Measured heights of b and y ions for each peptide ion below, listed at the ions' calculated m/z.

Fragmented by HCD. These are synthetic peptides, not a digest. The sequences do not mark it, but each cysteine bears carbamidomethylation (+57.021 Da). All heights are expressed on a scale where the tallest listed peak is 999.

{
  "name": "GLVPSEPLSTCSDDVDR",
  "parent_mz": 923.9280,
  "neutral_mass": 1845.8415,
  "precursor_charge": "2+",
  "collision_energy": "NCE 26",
  "peak_list": [[171.113,48,"b2+"],[175.119,16,"y1+"],[270.181,51,"b3+"],[290.146,8,"y2+"],[389.214,14,"y3+"],[504.241,9,"y4+"],[583.309,53,"b6+"],[632.777,60,"y11++"],[697.299,19,"y12++"],[706.300,6,"y6+"],[789.341,999,"y14++"],[838.875,97,"y15++"],[866.331,23,"y7+"],[967.379,27,"y8+"],[1054.411,46,"y9+"],[1264.547,226,"y11+"],[1393.590,7,"y12+"],[1480.622,17,"y13+"],[1577.675,101,"y14+"]]
}

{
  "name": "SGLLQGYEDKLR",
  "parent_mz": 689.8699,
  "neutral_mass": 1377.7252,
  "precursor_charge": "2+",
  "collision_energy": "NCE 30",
  "peak_list": [[145.061,14,"b2+"],[175.119,63,"y1+"],[258.145,701,"b3+"],[288.203,34,"y2+"],[371.229,180,"b4+"],[416.298,132,"y3+"],[440.730,8,"y7++"],[499.287,47,"b5+"],[504.759,130,"y8++"],[531.325,74,"y4+"],[556.309,15,"b6+"],[561.301,294,"y9++"],[617.843,88,"y10++"],[646.354,54,"y11++"],[660.367,114,"y5+"],[719.372,6,"b7+"],[823.431,149,"y6+"],[848.415,5,"b8+"],[880.452,999,"y7+"],[963.442,13,"b9+"],[1008.511,584,"y8+"],[1121.595,207,"y9+"],[1204.621,14,"b11+"],[1234.679,6,"y10+"]]
}

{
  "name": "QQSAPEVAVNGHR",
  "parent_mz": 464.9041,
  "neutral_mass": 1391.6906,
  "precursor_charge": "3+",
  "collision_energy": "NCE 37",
  "peak_list": [[175.119,574,"y1+"],[312.178,77,"y2+"],[369.199,175,"y3+"],[483.242,579,"y4+"],[489.759,88,"y9++"],[582.311,518,"y5+"],[641.289,129,"b6+"],[653.348,999,"y6+"],[752.416,774,"y7+"]]
}

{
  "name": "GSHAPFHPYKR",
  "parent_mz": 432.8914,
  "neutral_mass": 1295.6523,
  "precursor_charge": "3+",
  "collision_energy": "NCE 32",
  "peak_list": [[145.061,24,"b2+"],[175.119,210,"y1+"],[282.120,138,"b3+"],[282.169,536,"y4++"],[303.214,74,"y2+"],[350.698,144,"y5++"],[353.157,186,"b4+"],[367.672,91,"b7++"],[424.232,23,"y6++"],[450.210,45,"b5+"],[466.277,186,"y3+"],[472.759,187,"y7++"],[508.277,239,"y8++"],[561.778,22,"b10++"],[563.330,999,"y4+"],[576.807,26,"y9++"],[597.278,99,"b6+"],[700.389,82,"y5+"],[734.337,51,"b7+"],[847.457,32,"y6+"],[944.510,59,"y7+"]]
}

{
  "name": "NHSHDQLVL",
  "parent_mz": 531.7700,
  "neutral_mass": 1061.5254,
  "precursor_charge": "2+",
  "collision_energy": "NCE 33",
  "peak_list": [[132.102,37,"y1+"],[231.170,76,"y2+"],[238.604,3,"b4++"],[252.109,48,"b2+"],[296.117,34,"b5++"],[339.141,12,"b3+"],[360.146,999,"b6++"],[416.688,318,"b7++"],[466.223,23,"b8++"],[476.200,26,"b4+"],[591.227,108,"b5+"],[719.286,284,"b6+"],[832.370,203,"b7+"],[931.438,21,"b8+"]]
}

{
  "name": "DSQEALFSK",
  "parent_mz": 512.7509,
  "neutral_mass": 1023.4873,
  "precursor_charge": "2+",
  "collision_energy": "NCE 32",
  "peak_list": [[147.113,557,"y1+"],[203.066,363,"b2+"],[234.145,683,"y2+"],[381.213,825,"y3+"],[411.721,68,"y7++"],[460.167,80,"b4+"],[494.297,338,"y4+"],[565.334,702,"y5+"],[694.377,999,"y6+"],[822.436,328,"y7+"]]
}

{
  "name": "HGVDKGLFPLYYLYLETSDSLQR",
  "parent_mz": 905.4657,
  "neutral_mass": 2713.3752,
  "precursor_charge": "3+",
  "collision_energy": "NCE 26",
  "peak_list": [[175.119,81,"y1+"],[195.088,30,"b2+"],[294.156,46,"b3+"],[303.178,90,"y2+"],[409.183,56,"b4+"],[416.262,49,"y3+"],[427.730,40,"b8++"],[476.256,33,"b9++"],[503.294,184,"y4+"],[524.767,23,"y9++"],[532.798,130,"b10++"],[537.278,94,"b5+"],[594.299,13,"b6+"],[606.299,44,"y10++"],[614.330,398,"b11++"],[618.321,214,"y5+"],[662.841,16,"y11++"],[695.861,682,"b12++"],[705.353,397,"y6+"],[707.383,86,"b7+"],[752.403,883,"b13++"],[806.400,694,"y7+"],[825.904,16,"y13++"],[833.935,463,"b14++"],[854.452,292,"b8+"],[882.446,19,"y14++"],[890.477,248,"b15++"],[930.973,44,"y15++"],[935.443,999,"y8+"],[954.998,230,"b16++"],[1004.507,17,"y16++"],[1005.522,80,"b17++"],[1048.527,761,"y9+"],[1049.038,24,"b18++"],[1064.589,62,"b10+"],[1106.552,31,"b19++"],[1150.068,26,"b20++"],[1153.607,17,"y19++"],[1206.610,17,"b21++"],[1211.590,807,"y10+"],[1227.652,121,"b11+"],[1270.639,22,"b22++"],[1289.165,31,"y22++"],[1324.674,218,"y11+"],[1390.715,73,"b12+"],[1487.738,136,"y12+"],[1503.799,72,"b13+"],[1650.801,41,"y13+"],[1666.863,18,"b14+"],[1860.938,16,"y15+"]]
}

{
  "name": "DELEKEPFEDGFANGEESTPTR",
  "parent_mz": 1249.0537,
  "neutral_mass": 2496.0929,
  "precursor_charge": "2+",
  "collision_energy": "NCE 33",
  "peak_list": [[175.119,160,"y1+"],[245.077,776,"b2+"],[358.161,561,"b3+"],[373.219,287,"y3+"],[487.203,374,"b4+"],[561.299,237,"y5+"],[615.298,72,"b5+"],[690.342,180,"y6+"],[744.341,999,"b6+"],[819.384,61,"y7+"],[841.394,61,"b7+"],[876.406,221,"y8+"],[877.387,140,"y16++"],[990.449,194,"y9+"],[1005.956,174,"y18++"],[1061.486,259,"y10+"],[1127.019,84,"y20++"],[1232.532,58,"b10+"],[1265.576,471,"y12+"],[1380.603,101,"y13+"],[1753.766,71,"y16+"]]
}

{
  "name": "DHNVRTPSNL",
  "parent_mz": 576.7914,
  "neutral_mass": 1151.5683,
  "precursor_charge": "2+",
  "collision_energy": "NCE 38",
  "peak_list": [[132.102,46,"y1+"],[246.145,49,"y2+"],[253.093,999,"b2+"],[311.656,32,"b5++"],[333.177,19,"y3+"],[362.180,47,"b6++"],[367.136,181,"b3+"],[410.707,12,"b7++"],[430.230,90,"y4+"],[454.223,167,"b8++"],[466.204,47,"b4+"],[511.244,44,"b9++"],[519.278,63,"y9++"],[531.277,30,"y5+"],[622.306,60,"b5+"],[687.378,130,"y6+"],[723.353,52,"b6+"],[786.447,185,"y7+"],[900.490,539,"y8+"],[907.438,80,"b8+"],[1021.481,35,"b9+"]]
}

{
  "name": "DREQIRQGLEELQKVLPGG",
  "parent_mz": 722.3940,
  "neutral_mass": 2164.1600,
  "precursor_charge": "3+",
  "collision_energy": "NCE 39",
  "peak_list": [[133.061,45,"y2+"],[230.114,999,"y3+"],[272.135,37,"b2+"],[343.198,109,"y4+"],[401.178,36,"b3+"],[548.797,43,"b9++"],[613.318,189,"b10++"],[642.321,50,"b5+"],[677.839,520,"b11++"],[684.380,35,"y13++"],[734.381,238,"b12++"],[798.410,409,"b13++"],[798.422,409,"b6+"],[862.458,678,"b14++"],[911.992,115,"b15++"],[968.534,62,"b16++"]]
}

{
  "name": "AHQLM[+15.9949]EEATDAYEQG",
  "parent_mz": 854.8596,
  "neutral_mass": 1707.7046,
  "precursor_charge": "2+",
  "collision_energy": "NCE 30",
  "peak_list": [[204.098,695,"y2+"],[209.103,119,"b2+"],[333.140,237,"y3+"],[337.162,163,"b3+"],[428.187,111,"b7++"],[450.246,224,"b4+"],[463.705,212,"b8++"],[496.204,104,"y4+"],[514.229,93,"b9++"],[571.743,548,"b10++"],[597.281,268,"b5+"],[607.261,373,"b11++"],[688.793,98,"b12++"],[726.324,264,"b6+"],[926.404,404,"b8+"],[1027.451,143,"b9+"],[1142.478,455,"b10+"],[1213.515,999,"b11+"],[1376.579,271,"b12+"],[1505.621,270,"b13+"]]
}